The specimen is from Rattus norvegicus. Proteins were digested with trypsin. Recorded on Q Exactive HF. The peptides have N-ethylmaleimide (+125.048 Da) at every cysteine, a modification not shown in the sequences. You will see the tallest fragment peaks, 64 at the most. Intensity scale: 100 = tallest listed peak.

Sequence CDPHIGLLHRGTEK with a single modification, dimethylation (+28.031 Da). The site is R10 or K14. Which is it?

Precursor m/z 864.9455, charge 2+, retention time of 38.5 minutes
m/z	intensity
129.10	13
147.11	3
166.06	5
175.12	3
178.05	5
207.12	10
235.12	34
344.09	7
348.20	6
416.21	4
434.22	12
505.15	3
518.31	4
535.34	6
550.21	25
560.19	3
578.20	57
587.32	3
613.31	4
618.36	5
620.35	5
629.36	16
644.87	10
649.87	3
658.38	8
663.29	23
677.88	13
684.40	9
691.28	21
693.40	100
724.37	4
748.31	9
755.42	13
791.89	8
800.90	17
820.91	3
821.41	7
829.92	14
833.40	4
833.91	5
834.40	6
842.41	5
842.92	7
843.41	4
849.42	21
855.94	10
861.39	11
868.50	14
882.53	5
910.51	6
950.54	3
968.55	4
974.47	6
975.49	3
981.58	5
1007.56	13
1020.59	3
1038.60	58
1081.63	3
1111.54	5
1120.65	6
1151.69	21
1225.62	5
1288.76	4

Compatible with y1+ at 147.11, y4+ at 434.22 and b13++ at 791.89: R10. Not compatible: K14. The modification sits at R10, so the peptide is CDPHIGLLHR(me2)GTEK.

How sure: highly likely, 90%
Annotation: 129.10 [y1-H2O+]; 147.11 [y1+]; 207.12 [internal PH-CO]; 235.12 [internal PH]; 344.09 [b2+]; 348.20 [internal PHI]; 416.21 [y4-H2O+]; 434.22 [y4+]; 518.31 [internal PHIGL]; 550.21 [a4+]; 560.19 [b4-H2O+]; 578.20 [b4+]; 618.36 [y5+]; 644.87 [y11++]; 663.29 [a5+]; 684.40 [y12-H2O++]; 691.28 [b5+]; 693.40 [y12++]; 748.31 [b6+]; 755.42 [y6+]; 791.89 [b13++]; 833.40 [a7+]; 855.94 [precursor-H2O++]; 861.39 [b7+]; 868.50 [y7+]; 974.47 [b8+]; 981.58 [y8+]; 1020.59 [y9-H2O+]; 1038.60 [y9+]; 1111.54 [b9+]; 1151.69 [y10+]; 1288.76 [y11+]